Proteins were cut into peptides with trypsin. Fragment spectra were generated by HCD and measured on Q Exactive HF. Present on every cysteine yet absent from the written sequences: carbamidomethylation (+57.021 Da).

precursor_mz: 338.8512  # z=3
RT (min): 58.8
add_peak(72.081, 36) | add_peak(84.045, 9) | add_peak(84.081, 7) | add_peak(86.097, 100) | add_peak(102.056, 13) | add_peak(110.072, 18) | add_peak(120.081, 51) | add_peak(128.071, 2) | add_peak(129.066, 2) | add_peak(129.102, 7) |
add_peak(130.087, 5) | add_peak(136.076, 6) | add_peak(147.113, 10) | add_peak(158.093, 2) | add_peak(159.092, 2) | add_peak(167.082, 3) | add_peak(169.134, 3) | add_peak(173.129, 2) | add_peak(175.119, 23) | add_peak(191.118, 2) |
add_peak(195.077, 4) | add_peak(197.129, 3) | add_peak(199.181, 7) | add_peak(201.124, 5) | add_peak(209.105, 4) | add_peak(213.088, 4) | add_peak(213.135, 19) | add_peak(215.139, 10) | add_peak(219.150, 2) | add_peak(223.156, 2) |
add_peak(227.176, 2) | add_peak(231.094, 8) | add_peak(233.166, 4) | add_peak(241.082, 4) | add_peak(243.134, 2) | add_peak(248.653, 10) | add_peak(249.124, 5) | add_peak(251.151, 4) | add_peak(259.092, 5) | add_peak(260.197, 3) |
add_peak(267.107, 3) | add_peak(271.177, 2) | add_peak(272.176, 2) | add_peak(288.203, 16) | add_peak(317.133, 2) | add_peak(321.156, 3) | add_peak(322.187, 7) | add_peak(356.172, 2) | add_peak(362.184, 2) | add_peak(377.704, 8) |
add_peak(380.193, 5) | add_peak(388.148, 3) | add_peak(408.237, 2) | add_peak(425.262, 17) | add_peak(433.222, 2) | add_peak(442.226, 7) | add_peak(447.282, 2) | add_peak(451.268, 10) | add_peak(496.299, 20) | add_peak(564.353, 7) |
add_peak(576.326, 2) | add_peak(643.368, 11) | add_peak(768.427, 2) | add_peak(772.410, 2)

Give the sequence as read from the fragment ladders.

Taking the precursor at m/z 338.8512 with its charge of 3+, we get a neutral mass of 1013.532 Da.

y ions read from the C-terminal end; the starting point is water plus a proton (19.018):
y1 175.119: +156.101 = R
y2 288.203: +113.084 = L/I
y3 425.262: +137.059 = H
y4 496.299: +71.037 = A
y5 643.368: +147.069 = F
y6 772.410: +129.042 = E
Interval from the last y ion to the full peptide (MH+): 242.13 = a gap that could be E + L/I, or K + N

Together the steps give <gap 242.13>EFAHLR, with each open stretch written as its mass. L = Leu or Ile.

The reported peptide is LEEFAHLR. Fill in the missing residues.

242.13: LE, 242.127 by calculation
The peptide's calculated mass is 1013.529 Da.

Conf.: firm
Ions assigned:
175.12 → y1
288.20 → y2
425.26 → y3
213.14 → y3++
496.30 → y4
248.65 → y4++
643.37 → y5
322.19 → y5++
772.41 → y6
243.13 → b2
158.09 → y1-NH3
271.18 → y2-NH3
408.24 → y3-NH3
377.70 → y6-H2O++
442.23 → y7-H2O++
215.14 → a2
209.11 → int(AH)
223.16 → int(HL-CO)
241.08 → int(EE-H2O)
251.15 → int(HL)
259.09 → int(EE)
356.17 → int(FAH)
84.05 → imm(E-H2O)
86.10 → imm(L/I)
102.06 → imm(E)
110.07 → imm(H)
120.08 → imm(F)